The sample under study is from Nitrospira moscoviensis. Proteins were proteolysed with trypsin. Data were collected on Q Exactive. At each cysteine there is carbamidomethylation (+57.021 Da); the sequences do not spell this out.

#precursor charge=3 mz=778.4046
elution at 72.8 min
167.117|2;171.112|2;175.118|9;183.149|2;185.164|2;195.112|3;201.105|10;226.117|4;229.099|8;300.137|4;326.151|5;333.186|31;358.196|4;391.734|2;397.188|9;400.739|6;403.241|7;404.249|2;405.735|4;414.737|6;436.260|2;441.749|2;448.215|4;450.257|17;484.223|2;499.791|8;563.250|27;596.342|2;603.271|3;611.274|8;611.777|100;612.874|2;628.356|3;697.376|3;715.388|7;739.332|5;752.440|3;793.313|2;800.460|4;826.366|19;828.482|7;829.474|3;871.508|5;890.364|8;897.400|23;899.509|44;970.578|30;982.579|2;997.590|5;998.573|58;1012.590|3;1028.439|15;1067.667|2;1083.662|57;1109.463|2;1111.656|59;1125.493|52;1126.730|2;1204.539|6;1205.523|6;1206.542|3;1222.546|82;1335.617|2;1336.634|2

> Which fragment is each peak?
175.118 is y1 +R | 333.186 is y3 +SA | 448.215 is y4 +D | 611.274 is y5 +Y | 739.332 is y6 +Q | 826.366 is y7 +S | 897.400 is y8 +A | 1028.439 is y9 +M | 1125.493 is y10 +P | 563.250 is y10++ | 1222.546 is y11 +P | 611.777 is y11++ | 1335.617 is y12 +L | 403.241 is b3 +VFR | 628.356 is b5 +PQ | 715.388 is b6 +S | 358.196 is b6++ | 414.737 is b7++ +I | 899.509 is b8 +A | 450.257 is b8++ | 998.573 is b9 +V | 499.791 is b9++ | 1111.656 is b10 +L | 1204.539 is y11-H2O | 1205.523 is y11-NH3 | 697.376 is b6-H2O | 405.735 is b7-H2O++ | 596.342 is b11-NH3++ | 871.508 is a8 | 970.578 is a9 | 1083.662 is a10 | 167.117 is PP-CO internal | 171.112 is AV internal | 195.112 is PP internal | 201.105 is PM-CO internal | 226.117 is PQ internal | 229.099 is PM internal | 300.137 is PMA internal | 326.151 is PPM internal | 397.188 is PPMA internal | 484.223 is PPMAS internal

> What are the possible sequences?
VFRPQSIAVLPPMASQYDSAR
P(correct): 99%

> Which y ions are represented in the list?
y1, y3, y4, y5, y6, y7, y8, y9, y10, y11 and y12.